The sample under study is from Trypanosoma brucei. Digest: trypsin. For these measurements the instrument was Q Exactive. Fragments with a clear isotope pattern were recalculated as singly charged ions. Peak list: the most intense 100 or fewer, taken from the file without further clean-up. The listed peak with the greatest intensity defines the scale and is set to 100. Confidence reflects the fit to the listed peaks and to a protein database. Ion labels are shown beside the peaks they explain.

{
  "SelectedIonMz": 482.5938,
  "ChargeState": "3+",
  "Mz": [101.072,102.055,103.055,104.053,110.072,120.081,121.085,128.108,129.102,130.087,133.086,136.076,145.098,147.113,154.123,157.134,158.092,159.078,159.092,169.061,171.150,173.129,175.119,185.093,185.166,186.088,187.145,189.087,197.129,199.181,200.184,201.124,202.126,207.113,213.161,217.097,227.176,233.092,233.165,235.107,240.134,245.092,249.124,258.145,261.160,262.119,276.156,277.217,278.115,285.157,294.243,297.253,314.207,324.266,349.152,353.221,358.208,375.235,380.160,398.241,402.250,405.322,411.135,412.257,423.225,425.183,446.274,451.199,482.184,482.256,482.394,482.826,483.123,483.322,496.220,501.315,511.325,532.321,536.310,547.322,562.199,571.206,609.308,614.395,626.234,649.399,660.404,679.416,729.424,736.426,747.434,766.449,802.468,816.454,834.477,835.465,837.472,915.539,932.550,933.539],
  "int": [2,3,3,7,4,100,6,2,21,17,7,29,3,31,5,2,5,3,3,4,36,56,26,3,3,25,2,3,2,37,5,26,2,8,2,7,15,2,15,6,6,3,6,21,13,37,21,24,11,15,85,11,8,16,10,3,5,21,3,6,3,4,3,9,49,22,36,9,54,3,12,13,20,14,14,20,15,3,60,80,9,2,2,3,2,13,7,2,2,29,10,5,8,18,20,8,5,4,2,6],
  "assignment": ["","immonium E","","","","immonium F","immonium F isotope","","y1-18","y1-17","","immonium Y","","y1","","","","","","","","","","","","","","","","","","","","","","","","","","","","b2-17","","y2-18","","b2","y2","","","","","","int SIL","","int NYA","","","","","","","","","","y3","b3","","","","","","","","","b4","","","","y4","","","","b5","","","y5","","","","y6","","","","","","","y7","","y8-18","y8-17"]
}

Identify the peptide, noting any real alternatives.
- FNYALTSILFEK: high

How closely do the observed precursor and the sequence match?
A theoretical m/z of 482.5940 puts the error at -0.4 ppm.